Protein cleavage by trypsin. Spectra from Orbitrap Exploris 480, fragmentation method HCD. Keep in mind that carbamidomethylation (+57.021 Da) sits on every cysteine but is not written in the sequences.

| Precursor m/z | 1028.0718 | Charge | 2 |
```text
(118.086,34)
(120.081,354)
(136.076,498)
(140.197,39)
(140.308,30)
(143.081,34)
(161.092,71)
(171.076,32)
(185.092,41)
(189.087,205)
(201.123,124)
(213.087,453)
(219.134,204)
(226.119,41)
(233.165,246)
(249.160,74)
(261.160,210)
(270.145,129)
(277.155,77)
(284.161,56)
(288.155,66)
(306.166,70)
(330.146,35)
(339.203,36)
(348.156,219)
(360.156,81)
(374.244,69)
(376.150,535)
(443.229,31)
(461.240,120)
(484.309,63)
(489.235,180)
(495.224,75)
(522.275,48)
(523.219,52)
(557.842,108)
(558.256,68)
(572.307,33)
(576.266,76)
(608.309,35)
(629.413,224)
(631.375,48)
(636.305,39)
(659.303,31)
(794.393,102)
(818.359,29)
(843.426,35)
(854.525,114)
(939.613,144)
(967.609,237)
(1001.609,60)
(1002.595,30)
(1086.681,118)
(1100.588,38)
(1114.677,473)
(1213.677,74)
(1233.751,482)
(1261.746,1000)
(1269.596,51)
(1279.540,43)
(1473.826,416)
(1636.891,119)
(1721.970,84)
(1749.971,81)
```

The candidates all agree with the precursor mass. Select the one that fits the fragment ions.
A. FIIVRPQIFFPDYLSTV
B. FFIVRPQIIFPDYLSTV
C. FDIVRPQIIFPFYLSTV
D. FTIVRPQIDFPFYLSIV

A fits best. Looking at matched b and y ions, we get 17 for A, 12 for B, 6 for C and 2 for D.

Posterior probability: 99%
Peak identities:
y1 118.086
y2 219.134
y3 306.166
y7 794.393
b2 261.160
b3 374.244
b5 629.413
b7 854.525
b8 967.609
b8++ 484.309
b9 1114.677
b9++ 557.842
b10 1261.746
b10++ 631.375
b12 1473.826
b13 1636.891
b14 1749.971
y2-H2O 201.123
y3-H2O 288.155
a2 233.165
a8 939.613
a9 1086.681
a10 1233.751
a14 1721.970
int ST-CO 161.092
int ST-H2O 171.076
int PD-CO 185.092
int ST 189.087
int PD 213.087
int PQ 226.119
int YL-CO 249.160
int YL 277.155
int PQI 339.203
int FPD 360.156
int PDY 376.150
int PDYL 489.235
int FPDY 523.219
int PDYLS 576.266
imm F 120.081
imm Y 136.076